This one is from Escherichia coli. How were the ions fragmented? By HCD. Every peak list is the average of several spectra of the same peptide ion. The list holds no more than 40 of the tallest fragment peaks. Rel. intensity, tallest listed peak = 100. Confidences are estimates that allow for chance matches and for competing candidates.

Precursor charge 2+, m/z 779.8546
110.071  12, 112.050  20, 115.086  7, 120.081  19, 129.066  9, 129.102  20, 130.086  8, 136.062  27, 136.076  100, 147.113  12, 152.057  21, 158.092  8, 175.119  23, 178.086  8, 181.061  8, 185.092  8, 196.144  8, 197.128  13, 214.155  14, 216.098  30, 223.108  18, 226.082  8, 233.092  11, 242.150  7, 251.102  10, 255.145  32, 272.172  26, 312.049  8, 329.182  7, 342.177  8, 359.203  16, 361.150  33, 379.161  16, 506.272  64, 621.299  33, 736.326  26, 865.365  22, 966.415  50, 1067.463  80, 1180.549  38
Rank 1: YSQLTTEDDFSPR
Chance of being right: 99%
Close rivals: none
Chemical formula: C67H99N17O26
Monoisotopic mass: 1557.6947 Da
Share of listed intensity explained: 79%
Peak labels:
120.08: imm(F)
136.08: imm(Y)
158.09: y1-NH3
175.12: y1
185.09: internal SP
214.16: internal QL-CO
216.10: internal SQ
223.11: a2
233.09: b2-H2O
242.15: internal QL
251.10: b2
255.15: y2-NH3
272.17: y2
329.18: internal SQL
342.18: y3-NH3
359.20: y3
361.15: b3-H2O
379.16: b3
506.27: y4
621.30: y5
736.33: y6
865.37: y7
966.42: y8
1067.46: y9
1180.55: y10